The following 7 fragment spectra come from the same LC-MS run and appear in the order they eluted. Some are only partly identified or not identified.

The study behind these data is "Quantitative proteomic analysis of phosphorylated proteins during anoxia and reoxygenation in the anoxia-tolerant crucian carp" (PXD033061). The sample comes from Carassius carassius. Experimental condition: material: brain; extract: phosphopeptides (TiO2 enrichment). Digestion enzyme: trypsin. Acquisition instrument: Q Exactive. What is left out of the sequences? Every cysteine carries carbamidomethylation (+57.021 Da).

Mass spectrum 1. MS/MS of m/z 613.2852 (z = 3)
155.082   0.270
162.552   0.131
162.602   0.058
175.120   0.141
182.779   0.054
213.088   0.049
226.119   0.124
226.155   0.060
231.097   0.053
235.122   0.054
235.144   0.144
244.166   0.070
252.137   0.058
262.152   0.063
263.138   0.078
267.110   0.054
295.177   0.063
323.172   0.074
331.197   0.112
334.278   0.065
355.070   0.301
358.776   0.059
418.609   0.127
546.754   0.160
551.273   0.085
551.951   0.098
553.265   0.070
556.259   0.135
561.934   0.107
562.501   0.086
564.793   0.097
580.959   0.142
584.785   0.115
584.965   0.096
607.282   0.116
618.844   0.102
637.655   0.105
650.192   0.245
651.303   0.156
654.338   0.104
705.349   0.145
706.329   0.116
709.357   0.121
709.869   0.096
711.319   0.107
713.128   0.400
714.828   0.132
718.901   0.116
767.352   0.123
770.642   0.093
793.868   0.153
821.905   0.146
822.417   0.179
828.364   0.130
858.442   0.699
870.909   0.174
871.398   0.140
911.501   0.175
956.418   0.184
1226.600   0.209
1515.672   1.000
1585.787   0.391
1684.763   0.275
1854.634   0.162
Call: PGPASSATNVGASSRS(+79.97)PSK
Match probability: 65%
Alternative assignments: PGPASSATNVGASS(+79.97)RSPSK, probability 10%; PGPASSATNVGASSRSPS(+79.97)K, probability 5%; PGPASSATNVGAS(+79.97)SRSPSK, probability 5%
Same sequence; the site is what is uncertain.
Assigned peaks under the best match:
331.20: y3+
828.36: y7+
956.42: y9+
714.83: y14++
1515.67: y15+
793.87: y16++
870.91: y18++
155.08: b2+
252.14: b3+
323.17: b4+
858.44: y9-H3PO4+
709.36: y15-H3PO4++
1585.79: y17-H3PO4+
821.91: y18-H3PO4++
651.30: b8-H2O+
705.35: b16-H3PO4++
295.18: a4+
607.28: prec-H2O+++
226.12: int(GPA)

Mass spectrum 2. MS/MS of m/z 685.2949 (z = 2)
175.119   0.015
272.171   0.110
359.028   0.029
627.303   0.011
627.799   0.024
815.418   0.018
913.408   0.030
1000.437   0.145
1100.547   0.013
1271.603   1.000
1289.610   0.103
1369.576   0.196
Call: GGGPGMGGGRFS(+79.97)PR
Match probability: 90%
Alternative assignments: n/a
Assigned peaks:
175.12: y1+
272.17: y2+
913.41: y8+
815.42: y8-H3PO4+
1100.55: y11-H3PO4+
1000.44: b12-H3PO4+
1369.58: prec+

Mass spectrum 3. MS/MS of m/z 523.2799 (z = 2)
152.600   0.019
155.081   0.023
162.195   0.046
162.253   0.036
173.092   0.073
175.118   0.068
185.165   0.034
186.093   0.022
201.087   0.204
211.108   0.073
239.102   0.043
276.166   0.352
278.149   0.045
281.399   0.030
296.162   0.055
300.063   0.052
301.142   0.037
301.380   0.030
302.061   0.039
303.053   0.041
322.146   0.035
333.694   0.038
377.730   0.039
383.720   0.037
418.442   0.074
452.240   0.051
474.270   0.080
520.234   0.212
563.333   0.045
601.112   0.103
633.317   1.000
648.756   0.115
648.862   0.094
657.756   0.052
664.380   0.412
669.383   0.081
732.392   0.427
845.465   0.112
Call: EALVLEDTR
Match probability: 99%
Alternative assignments: n/a
Assigned peaks:
175.12: y1+
276.17: y2+
520.23: y4+
633.32: y5+
732.39: y6+
845.47: y7+
201.09: b2+
296.16: b3-H2O+
173.09: a2+

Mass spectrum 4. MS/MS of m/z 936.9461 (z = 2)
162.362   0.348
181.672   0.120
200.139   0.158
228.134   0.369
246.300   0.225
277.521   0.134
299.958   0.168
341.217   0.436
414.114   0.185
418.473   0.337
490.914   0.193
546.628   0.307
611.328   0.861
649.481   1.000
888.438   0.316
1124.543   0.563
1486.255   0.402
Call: NIIVQT(+79.97)PEGETPPQNR
Match probability: 90%
Alternative assignments: n/a
Assigned peaks:
611.33: y5+
1124.54: y10+
228.13: b2+
341.22: b3+
200.14: a2+

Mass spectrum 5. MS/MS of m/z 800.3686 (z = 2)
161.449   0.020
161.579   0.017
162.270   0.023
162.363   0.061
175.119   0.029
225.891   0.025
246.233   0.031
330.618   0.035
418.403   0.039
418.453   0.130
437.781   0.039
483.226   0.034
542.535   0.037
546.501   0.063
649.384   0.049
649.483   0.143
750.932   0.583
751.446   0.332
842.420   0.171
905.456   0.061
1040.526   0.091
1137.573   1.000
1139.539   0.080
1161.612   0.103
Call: (-17.03)-QVT(+79.97)APPTPTHQGFR
Match probability: 90%
Alternative assignments: n/a
Assigned peaks:
175.12: y1+
842.42: y7+
1040.53: y9+
1137.57: y10+

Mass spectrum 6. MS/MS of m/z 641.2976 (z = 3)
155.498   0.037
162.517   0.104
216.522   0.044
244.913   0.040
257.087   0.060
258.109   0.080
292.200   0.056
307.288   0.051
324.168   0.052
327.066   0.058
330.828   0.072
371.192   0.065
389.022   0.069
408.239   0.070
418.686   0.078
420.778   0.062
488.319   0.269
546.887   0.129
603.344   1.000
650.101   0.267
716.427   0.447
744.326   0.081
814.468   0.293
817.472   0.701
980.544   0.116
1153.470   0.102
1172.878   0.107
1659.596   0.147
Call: TS(+79.97)SIADEGTYTLDSIIR
Match probability: 35%
Alternative assignments: TSS(+79.97)IADEGTYTLDSIIR, probability 25%; T(+79.97)SSIADEGTYTLDSIIR, probability 25%
Same sequence; the site is what is uncertain.
Assigned peaks under the best match:
488.32: y4+
603.34: y5+
716.43: y6+
817.47: y7+
980.54: y8+
258.11: b3-H3PO4+
371.19: b4-H3PO4+

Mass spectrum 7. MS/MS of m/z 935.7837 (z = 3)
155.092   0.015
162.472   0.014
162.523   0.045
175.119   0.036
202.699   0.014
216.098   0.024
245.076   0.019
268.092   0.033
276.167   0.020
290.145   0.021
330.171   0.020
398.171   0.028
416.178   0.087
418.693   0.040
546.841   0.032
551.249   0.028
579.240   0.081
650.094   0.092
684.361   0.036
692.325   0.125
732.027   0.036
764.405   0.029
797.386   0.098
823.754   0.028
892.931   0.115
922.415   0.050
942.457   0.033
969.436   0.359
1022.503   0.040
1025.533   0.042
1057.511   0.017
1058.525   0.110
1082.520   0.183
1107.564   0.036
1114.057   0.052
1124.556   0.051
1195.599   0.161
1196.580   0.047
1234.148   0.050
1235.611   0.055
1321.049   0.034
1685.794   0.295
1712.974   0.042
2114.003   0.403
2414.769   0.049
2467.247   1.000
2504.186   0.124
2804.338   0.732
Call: DGKDYITEVVGSSMQLIGDHQLEDR
Match probability: 99%
Alternative assignments: n/a
Assigned peaks:
175.12: y1+
290.15: y2+
797.39: y6+
969.44: y8+
1082.52: y9+
1195.60: y10+
1685.79: y15+
892.93: y16++
942.46: y17++
2114.00: y19+
1057.51: y19++
1114.06: y20++
416.18: b4+
579.24: b5+
692.33: b6+
922.42: b8+
398.17: b4-H2O+
551.25: a5+
245.08: int(ED)